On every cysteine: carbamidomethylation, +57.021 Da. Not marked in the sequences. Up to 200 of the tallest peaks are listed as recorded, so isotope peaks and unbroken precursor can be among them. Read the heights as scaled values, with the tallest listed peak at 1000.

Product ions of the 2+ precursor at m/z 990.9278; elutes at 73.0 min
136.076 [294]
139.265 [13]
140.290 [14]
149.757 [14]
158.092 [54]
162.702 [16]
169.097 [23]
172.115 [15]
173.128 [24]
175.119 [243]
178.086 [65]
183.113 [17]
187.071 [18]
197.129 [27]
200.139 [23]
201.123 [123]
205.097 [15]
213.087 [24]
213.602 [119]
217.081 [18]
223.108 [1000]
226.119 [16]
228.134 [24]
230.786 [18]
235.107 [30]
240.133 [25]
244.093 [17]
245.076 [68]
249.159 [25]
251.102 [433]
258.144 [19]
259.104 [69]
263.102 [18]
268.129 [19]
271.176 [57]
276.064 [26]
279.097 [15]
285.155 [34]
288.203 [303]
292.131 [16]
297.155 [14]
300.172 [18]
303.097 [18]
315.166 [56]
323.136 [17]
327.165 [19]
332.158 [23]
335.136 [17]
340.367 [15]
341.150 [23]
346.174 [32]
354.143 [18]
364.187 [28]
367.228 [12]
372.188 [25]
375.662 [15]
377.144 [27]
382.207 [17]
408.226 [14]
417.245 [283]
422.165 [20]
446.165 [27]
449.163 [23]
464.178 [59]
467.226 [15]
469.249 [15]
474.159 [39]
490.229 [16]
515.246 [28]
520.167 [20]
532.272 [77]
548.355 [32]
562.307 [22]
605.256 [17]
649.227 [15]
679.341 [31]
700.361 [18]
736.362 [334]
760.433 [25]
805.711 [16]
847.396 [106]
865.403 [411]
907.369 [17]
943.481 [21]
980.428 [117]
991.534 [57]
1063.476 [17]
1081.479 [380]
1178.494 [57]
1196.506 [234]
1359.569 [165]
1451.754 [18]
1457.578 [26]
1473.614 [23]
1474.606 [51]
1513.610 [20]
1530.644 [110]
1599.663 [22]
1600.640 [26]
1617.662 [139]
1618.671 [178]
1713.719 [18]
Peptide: SYISGNYDTDEGFDELR
Posterior probability: 99%
Competing matches: none
Modified residues: none | Elemental formula: C85H121N21O34 | Precursor error: +1.3 ppm | Matched intensity: 81% | Bond coverage: 15 of 16 | Source protein: Glucose-6-phosphate 1-dehydrogenase (ZWF1, P11412) | Protein positions: 89-105 | Protein's organism: Saccharomyces cerevisiae
Ion assignments:
223.108  a2
251.102  b2
865.403  y7
1081.479  y9
736.362  y6
288.203  y2
136.076  imm Y
417.245  y3
175.119  y1
1196.506  y10
1618.671  y14+i
1359.569  y11
1617.662  y14
201.123  internal IS
980.428  y8
1530.644  y13
847.396  y7-H2O
532.272  y4
259.104  internal SGN
245.076  internal DE
1178.494  y10-H2O
271.176  y2-NH3
158.092  y1-NH3
346.174  b3-H2O
679.341  y5
235.107  internal FD-CO
364.187  b3
515.246  y4-NH3
1600.640  y14-NH3
240.133  internal ISG-H2O
372.188  internal ISGN
173.128  internal IS-CO
1473.614  y12
449.163  internal DEGF
1599.663  y14-H2O
422.165  internal SGNY
1513.610  y13-NH3
258.144  internal ISG
187.071  internal EG
263.102  internal FD
1713.719  y15-NH3
217.081  internal DT
183.113  internal IS-H2O
605.256  b6-NH3
1063.476  y9-H2O
335.136  internal GNY
490.229  b5-H2O
279.097  internal YD
205.097  internal GF

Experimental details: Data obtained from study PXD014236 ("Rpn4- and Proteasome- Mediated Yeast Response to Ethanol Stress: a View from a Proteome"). The sample originates from Saccharomyces cerevisiae. Sample details: medium: YPD. The proteins had been digested by trypsin. Spectra were acquired on Q Exactive HF.